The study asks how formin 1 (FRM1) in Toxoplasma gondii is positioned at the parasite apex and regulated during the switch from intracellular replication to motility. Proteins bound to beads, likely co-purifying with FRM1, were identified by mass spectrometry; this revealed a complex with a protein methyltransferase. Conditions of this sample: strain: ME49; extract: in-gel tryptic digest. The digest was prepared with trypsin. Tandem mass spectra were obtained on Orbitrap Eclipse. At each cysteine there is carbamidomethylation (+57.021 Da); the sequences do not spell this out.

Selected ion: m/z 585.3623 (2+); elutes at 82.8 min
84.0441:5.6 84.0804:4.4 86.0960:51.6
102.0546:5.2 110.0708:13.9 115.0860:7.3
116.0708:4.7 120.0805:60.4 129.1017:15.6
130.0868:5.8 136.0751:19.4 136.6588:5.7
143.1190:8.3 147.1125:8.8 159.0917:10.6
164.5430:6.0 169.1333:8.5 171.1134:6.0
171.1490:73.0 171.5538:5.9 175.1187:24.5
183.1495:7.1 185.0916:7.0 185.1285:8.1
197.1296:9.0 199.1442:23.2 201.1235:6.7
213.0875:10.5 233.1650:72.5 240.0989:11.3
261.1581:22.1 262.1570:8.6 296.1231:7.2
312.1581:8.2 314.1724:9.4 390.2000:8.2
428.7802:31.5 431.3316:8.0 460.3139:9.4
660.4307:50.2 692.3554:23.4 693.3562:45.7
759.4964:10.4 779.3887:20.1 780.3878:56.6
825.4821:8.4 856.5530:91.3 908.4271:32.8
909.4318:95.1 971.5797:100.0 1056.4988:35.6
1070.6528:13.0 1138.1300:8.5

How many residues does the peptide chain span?
11 amino acid residues.

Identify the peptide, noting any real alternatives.
VVDPVSLSLLK [near certain]

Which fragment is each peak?
147.1125	y1
460.3139	y4
660.4307	y6
759.4964	y7
856.5530	y8
428.7802	y8^2
971.5797	y9
1070.6528	y10
199.1442	b2
314.1724	b3
129.1017	y1-H2O
130.0868	y1-NH3
171.1490	a2
312.1581	int(VDP)
84.0804	imm K-NH3
86.0960	imm L/I